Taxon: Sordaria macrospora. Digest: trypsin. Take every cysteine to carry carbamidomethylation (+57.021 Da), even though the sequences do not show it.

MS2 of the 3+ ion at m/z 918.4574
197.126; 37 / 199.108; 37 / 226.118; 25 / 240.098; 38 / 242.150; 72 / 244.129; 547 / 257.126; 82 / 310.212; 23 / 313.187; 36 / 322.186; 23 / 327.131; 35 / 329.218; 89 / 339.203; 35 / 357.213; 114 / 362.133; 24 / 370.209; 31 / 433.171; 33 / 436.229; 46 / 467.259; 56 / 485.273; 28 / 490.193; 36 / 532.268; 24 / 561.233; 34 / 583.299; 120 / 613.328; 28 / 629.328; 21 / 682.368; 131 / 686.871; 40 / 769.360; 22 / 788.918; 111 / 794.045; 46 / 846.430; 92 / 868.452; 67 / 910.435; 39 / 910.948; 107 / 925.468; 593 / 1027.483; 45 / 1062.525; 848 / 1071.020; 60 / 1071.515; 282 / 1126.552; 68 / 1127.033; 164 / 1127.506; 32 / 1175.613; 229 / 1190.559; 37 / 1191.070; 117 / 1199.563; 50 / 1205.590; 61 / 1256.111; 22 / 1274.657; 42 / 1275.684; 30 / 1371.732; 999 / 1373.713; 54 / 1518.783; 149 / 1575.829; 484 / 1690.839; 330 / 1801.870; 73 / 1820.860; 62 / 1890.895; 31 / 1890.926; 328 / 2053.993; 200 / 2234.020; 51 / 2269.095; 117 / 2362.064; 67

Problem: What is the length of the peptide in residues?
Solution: The peptide is 24 residues long.

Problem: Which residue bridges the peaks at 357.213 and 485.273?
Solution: The step is 128.060; glutamine (Q) has residue mass 128.059 and matches it.

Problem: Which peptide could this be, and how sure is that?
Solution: TAALQQSYAEN[Deamidated]GFPVIHGWVFNFR (95%)

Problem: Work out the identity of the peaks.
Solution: 1371.732: y11; 1062.525: y8; 925.468: y7; 244.129: b3; 1575.829: y13; 1690.839: y14; 1890.926: y16; 1175.613: y9; 2053.993: y17; 1518.783: y12; 682.368: y5; 583.299: y4; 2269.095: y19; 357.213: b4; 329.218: a4; 257.126: internal QQ; 1801.870: y15-H2O; 242.150: internal LQ; 1126.552: y19-NH3 2+; 868.452: y6; 1071.020: y18 2+; 467.259: b5-H2O; 436.229: y3; 1027.483: y17 2+; 1274.657: y10; 910.435: y15 2+; 1190.559: y20-NH3 2+; 313.187: internal ALQ; 339.203: b4-H2O; 370.209: internal LQQ; 613.328: b6; 485.273: b5; 226.118: b3-H2O; 322.186: y2; 310.212: internal PVI; 629.328: y10-NH3 2+

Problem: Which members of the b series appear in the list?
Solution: b3, b4, b5 and b6.

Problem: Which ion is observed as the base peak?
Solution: m/z 1371.732 is due to y11, that is, the last 11 residues (PVIHGWVFNFR), charge 1+.

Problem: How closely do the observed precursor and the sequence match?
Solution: We calculate m/z 918.4539, so the error is +3.8 ppm.